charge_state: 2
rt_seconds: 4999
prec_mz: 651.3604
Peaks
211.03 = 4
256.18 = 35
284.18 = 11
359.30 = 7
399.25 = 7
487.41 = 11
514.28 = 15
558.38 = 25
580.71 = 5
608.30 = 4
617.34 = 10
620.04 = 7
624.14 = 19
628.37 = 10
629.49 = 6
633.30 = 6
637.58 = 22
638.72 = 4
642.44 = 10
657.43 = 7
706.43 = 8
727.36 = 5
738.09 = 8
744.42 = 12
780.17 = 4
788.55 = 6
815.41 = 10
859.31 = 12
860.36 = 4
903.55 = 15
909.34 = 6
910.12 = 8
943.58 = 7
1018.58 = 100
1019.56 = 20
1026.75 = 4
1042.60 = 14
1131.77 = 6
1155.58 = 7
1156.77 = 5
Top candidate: [Carbamidomethyl]-LIDDMVAQVLK
Est. probability: 85%
Mods: carbamidomethylation on the N-terminus | Calculated monoisotopic mass: 1300.7061 Da | Precursor mass error: +0.1 ppm | Explained intensity: 71% | Bonds covered: 10 of 10 | From protein: Isocitrate dehydrogenase [NADP], mitochondrial (Idh2, P54071) | Protein positions: 289-299 | Residues whose order the peaks leave open: none
Ion assignments: a(2) 256.18 | b(2) 284.18 | y(3) 359.30 | b(3) 399.25 | y(4) 487.41 | b(4) 514.28 | y(5) 558.38 | a(5) 617.34 | precursor-H2O^2 642.44 | y(6) 657.43 | b(6)-NH3 727.36 | b(6) 744.42 | y(7) 788.55 | b(7) 815.41 | y(8) 903.55 | b(8) 943.58 | y(9) 1018.58 | y(9)+i 1019.56 | b(9) 1042.60 | y(10) 1131.77 | b(10) 1155.58 | b(10)+i 1156.77

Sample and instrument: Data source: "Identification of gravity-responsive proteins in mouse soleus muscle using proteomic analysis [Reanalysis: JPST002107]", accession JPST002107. The analysed material came from Mus musculus. Sample conditions: strain: C57BL/6J; material: soleus muscle; treatment: hypergravity. Digestion: trypsin. Acquired on LTQ Orbitrap Elite. Fragment masses are of low resolution, good to about 0.5 m/z.